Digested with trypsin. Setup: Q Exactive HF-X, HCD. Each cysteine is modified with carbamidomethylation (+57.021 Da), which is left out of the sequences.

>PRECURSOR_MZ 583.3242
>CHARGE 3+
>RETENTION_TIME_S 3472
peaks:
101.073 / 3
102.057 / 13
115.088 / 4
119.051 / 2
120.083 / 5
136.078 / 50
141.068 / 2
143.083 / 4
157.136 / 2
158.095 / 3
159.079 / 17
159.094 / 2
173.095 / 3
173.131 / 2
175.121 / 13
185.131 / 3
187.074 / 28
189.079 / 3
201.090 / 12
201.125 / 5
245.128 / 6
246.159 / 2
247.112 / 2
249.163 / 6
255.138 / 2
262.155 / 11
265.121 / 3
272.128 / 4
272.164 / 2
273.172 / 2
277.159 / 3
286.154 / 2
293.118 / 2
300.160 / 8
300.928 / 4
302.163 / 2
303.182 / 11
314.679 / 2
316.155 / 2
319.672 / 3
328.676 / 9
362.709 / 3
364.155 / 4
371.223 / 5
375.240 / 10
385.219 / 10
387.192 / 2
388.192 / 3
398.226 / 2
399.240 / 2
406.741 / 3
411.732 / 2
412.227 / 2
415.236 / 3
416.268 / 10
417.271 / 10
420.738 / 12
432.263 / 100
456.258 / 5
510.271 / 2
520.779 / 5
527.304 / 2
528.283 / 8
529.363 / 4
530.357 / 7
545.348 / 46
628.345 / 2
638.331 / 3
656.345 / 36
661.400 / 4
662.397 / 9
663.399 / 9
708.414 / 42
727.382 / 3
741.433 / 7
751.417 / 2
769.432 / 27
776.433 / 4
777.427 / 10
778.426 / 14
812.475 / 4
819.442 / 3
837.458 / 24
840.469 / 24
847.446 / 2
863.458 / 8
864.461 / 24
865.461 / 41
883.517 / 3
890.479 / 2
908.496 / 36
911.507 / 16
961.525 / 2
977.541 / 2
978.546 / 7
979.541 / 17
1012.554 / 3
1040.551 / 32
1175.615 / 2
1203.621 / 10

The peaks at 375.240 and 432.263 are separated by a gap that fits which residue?
Between the peaks lies a gap of 57.023, matching glycine (G), for which the residue mass is 57.021.

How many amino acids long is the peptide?
A total of 15 residues.

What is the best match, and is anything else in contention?
ERLEQLAAEYLGISR - 0.99

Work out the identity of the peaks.
101.073 Imm-Q, 102.057 a1, 115.088 AA-CO internal, 136.078 Imm-Y, 143.083 AA internal, 157.136 LA-CO internal, 158.095 y1-NH3, 173.095 AE-CO internal, 173.131 IS-CO internal, 175.121 y1, 185.131 LA internal, 201.090 AE internal, 201.125 IS internal, 245.128 y2-NH3, 249.163 YL-CO internal, 262.155 y2, 265.121 EY-CO internal, 272.128 AAE internal, 277.159 YL internal, 286.154 b2, 293.118 EY internal, 319.672 b5-H2O^2+, 328.676 b5^2+, 364.155 AEY internal, 375.240 y3, 385.219 b6^2+, 399.240 b3, 411.732 b7-H2O^2+, 412.227 b7-NH3^2+, 415.236 y4-NH3, 420.738 b7^2+, 432.263 y4, 456.258 b8^2+, 510.271 b4-H2O, 520.779 b9^2+, 527.304 RLEQ internal, 528.283 b4, 545.348 y5, 638.331 b5-H2O, 656.345 b5, 708.414 y6, 741.433 a6, 751.417 b6-H2O, 769.432 b6, 778.426 b14-H2O^2+, 812.475 a7, 819.442 y7-H2O, 837.458 y7, 840.469 b7, 883.517 a8, 890.479 y8-H2O, 908.496 y8, 911.507 b8, 961.525 y9-H2O, 979.541 y9, 1012.554 a9, 1040.551 b9, 1175.615 a10, 1203.621 b10

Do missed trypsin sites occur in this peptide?
1 in total, after R2.

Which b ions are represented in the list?
b2, b3, b4, b5, b6, b7, b8, b9 and b10.

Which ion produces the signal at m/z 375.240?
m/z 375.240 corresponds to y3, i.e. the last 3 residues (ISR), charge 1+.